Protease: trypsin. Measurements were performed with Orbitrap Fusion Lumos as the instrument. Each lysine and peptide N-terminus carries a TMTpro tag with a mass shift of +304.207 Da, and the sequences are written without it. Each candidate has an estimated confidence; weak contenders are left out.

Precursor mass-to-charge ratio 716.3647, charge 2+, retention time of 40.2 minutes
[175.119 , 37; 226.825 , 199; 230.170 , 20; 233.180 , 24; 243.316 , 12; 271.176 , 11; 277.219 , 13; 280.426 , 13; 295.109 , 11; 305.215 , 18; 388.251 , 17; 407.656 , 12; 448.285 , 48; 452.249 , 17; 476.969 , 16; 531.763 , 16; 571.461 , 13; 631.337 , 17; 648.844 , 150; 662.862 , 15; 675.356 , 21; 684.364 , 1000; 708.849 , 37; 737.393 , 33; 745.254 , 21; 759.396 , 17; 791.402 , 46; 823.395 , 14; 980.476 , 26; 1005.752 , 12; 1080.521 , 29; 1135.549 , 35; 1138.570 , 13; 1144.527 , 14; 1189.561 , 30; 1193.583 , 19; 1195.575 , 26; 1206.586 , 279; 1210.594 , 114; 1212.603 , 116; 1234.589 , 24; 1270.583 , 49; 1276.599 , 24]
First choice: M(ox)NEQYSALR
Confidence in the match: 90%
Molecular formula: C54[13C]7H99N15[15N]2O20S
Theoretical neutral mass: 1430.7149 Da
Explained intensity: 46%
Cleavages seen: 5 of 8
Neutral mass: 1430.715 Da
Fragment assignments:
175.119  y_1+
737.393  y_6+
980.476  y_8+
452.249  b_1+
823.395  b_4+
1144.527  b_7+
271.176  y_2-NH3+
631.337  b_3-CH4SO+
759.396  b_4-CH4SO+
1080.521  b_7-CH4SO+
684.364  parent-CH4SO++
305.215  whole tag